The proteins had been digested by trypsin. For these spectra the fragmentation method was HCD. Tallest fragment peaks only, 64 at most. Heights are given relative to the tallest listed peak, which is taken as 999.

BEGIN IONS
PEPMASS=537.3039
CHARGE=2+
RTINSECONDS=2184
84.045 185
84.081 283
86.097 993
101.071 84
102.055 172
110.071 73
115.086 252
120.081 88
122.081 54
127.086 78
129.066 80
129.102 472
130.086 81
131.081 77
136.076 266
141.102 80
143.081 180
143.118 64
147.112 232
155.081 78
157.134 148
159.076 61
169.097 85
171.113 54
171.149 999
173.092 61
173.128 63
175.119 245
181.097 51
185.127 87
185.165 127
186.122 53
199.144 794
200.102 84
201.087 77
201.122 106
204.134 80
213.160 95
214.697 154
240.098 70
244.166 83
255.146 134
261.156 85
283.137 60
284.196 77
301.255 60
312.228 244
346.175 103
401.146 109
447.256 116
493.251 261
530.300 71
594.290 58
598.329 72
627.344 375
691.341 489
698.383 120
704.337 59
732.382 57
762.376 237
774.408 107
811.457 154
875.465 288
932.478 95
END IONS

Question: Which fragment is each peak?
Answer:
m/z 147.112: y1+ +K
m/z 204.134: y2+ +G
m/z 261.156: y3+ +G
m/z 447.256: y5+ +SV
m/z 594.290: y6+ +M[+15.9949]
m/z 691.341: y7+ +P
m/z 346.175: y7++
m/z 762.376: y8+ +A
m/z 875.465: y9+ +L
m/z 199.144: b2+ +VV
m/z 312.228: b3+ +L
m/z 627.344: b6+ +APM[+15.9949]
m/z 129.102: y1-H2O+
m/z 130.086: y1-NH3+
m/z 186.122: y2-H2O+
m/z 698.383: y8-CH4SO+
m/z 171.149: a2+
m/z 141.102: AP-CO internal
m/z 157.134: LA-CO internal
m/z 169.097: AP internal
m/z 185.127: LA internal
m/z 185.165: VL-CO internal
m/z 213.160: VL internal
m/z 284.196: VLA internal
m/z 84.081: immonium K-NH3
m/z 86.097: immonium L/I

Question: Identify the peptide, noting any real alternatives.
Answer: VVLAPM[+15.9949]SVGGK, 0.99

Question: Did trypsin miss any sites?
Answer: Zero missed sites.

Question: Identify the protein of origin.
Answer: diaminopimelate epimerase (PANT1444_LOCUS12399, A0A7S0ETS4, Phaeocystis antarctica), residues 164 to 174.